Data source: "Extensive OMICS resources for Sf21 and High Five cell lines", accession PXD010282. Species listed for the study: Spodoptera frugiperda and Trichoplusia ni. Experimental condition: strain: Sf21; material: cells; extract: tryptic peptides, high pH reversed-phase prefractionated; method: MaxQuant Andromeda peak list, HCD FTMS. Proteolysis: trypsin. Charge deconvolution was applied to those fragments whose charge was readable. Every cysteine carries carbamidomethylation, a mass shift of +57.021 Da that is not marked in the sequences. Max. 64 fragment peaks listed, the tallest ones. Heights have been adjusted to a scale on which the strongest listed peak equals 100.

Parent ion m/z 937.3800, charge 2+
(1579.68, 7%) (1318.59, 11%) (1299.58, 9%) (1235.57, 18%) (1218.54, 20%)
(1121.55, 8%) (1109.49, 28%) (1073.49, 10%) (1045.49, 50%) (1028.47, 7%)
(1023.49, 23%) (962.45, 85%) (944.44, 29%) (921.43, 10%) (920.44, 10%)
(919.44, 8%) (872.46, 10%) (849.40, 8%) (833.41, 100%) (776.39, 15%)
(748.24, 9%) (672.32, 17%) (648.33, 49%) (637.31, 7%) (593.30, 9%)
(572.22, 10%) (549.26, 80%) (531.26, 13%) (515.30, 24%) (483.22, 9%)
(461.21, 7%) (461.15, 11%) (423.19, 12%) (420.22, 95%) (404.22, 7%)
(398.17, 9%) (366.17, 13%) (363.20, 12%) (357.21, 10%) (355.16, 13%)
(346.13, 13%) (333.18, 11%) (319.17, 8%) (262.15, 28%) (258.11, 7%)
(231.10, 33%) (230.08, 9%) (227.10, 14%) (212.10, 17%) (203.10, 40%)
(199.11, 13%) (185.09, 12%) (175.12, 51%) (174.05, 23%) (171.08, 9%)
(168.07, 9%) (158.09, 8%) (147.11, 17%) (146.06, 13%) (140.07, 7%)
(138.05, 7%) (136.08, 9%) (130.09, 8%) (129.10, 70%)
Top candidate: TEDDNW[Trp->Kynurenin]M[Oxidation]EGQVEGTSR
Confidence: 90%
PTMs: oxidation to kynurenine on W6 and oxidation on M7 | Calculated monoisotopic mass: 1872.7432 Da | Precursor neutral mass: 1872.745 Da
Annotated peaks:
(1579.68, 7%) [?] (1318.59, 11%) [?] (1299.58, 9%) [?] (1235.57, 18%) [y11-CH4SO] (1218.54, 20%) [?]
(1121.55, 8%) [?] (1109.49, 28%) [y10] (1073.49, 10%) [?] (1045.49, 50%) [y10-CH4SO] (1028.47, 7%) [?]
(1023.49, 23%) [?] (962.45, 85%) [y9] (944.44, 29%) [y9-H2O] (921.43, 10%) [?] (920.44, 10%) [?]
(919.44, 8%) [?] (872.46, 10%) [?] (849.40, 8%) [?] (833.41, 100%) [y8] (776.39, 15%) [y7]
(748.24, 9%) [b6-NH3] (672.32, 17%) [?] (648.33, 49%) [y6] (637.31, 7%) [?] (593.30, 9%) [?]
(572.22, 10%) [?] (549.26, 80%) [y5] (531.26, 13%) [y5-H2O] (515.30, 24%) [?] (483.22, 9%) [?]
(461.21, 7%) [?] (461.15, 11%) [b4] (423.19, 12%) [?] (420.22, 95%) [y4] (404.22, 7%) [?]
(398.17, 9%) [?] (366.17, 13%) [?] (363.20, 12%) [y3] (357.21, 10%) [?] (355.16, 13%) [?]
(346.13, 13%) [b3] (333.18, 11%) [?] (319.17, 8%) [?] (262.15, 28%) [y2] (258.11, 7%) [?]
(231.10, 33%) [b2] (230.08, 9%) [int. DN] (227.10, 14%) [?] (212.10, 17%) [?] (203.10, 40%) [a2]
(199.11, 13%) [?] (185.09, 12%) [?] (175.12, 51%) [y1] (174.05, 23%) [?] (171.08, 9%) [?]
(168.07, 9%) [?] (158.09, 8%) [y1-NH3] (147.11, 17%) [?] (146.06, 13%) [?] (140.07, 7%) [?]
(138.05, 7%) [?] (136.08, 9%) [?] (130.09, 8%) [?] (129.10, 70%) [?]